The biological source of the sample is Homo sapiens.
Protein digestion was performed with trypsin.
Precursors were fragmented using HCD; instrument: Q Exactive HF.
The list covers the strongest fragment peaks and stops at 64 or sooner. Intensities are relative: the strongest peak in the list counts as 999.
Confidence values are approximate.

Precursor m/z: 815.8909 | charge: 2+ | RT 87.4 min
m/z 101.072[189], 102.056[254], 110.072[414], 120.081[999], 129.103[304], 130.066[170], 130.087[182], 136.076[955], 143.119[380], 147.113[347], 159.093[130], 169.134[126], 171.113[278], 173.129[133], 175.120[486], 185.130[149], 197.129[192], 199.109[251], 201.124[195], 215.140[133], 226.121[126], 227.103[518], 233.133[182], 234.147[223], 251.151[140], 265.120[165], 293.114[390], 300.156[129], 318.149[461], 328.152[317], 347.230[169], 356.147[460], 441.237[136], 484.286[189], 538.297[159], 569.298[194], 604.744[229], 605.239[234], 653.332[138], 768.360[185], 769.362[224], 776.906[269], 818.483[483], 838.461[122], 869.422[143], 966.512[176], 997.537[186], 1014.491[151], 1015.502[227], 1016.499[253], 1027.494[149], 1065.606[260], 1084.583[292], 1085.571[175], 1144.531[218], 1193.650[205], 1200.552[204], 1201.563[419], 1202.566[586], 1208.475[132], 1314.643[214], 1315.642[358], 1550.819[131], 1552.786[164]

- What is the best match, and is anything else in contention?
  GLM(+15.99)LGEFVDDYTVR [0.99]

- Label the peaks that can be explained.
  y1 175.12
y4 538.30
y5 653.33
y6 768.36
y8 1014.49
y10 1200.55
b2 171.11
b3 318.15
a2 143.12
int. LGE 300.16
imm(E) 102.06
imm(F) 120.08
imm(Y) 136.08

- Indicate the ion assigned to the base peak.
  m/z 120.081: imm(F), the immonium ion of phenylalanine.

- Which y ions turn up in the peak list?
  y1, y4, y5, y6, y8 and y10.